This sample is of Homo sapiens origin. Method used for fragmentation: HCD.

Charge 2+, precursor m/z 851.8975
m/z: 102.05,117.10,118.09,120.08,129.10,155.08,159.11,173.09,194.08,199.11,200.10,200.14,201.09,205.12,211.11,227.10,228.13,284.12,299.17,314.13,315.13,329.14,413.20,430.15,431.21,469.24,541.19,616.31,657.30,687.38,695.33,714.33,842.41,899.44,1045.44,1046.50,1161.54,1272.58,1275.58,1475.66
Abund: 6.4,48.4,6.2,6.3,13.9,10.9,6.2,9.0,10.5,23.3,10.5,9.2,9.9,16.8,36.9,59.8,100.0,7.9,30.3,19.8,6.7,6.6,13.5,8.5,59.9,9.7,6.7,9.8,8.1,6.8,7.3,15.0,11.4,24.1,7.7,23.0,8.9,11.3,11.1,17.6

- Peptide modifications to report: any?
  None.

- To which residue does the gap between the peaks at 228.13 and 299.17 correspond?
  Gap of 71.04 observed, consistent with residue mass 71.04 for alanine (A).

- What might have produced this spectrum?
  VQAENDFGKGPEPESV - very high

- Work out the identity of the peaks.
  y1	118.09
y2	205.12
y4	431.21
y7	714.33
y8	842.41
y9	899.44
y11	1161.54
y12	1275.58
y14	1475.66
b2	228.13
b3	299.17
b12	1272.58
y4-H2O	413.20
b2-NH3	211.11
a2	200.14
int GP	155.08
int AE-CO	173.09
int PE-CO	199.11
int QA	200.10
int AE	201.09
int PE	227.10
int GPE	284.12
int PES	314.13
int AEN	315.13
int QAE	329.14
int AEND	430.15
imm. E	102.05
imm. F	120.08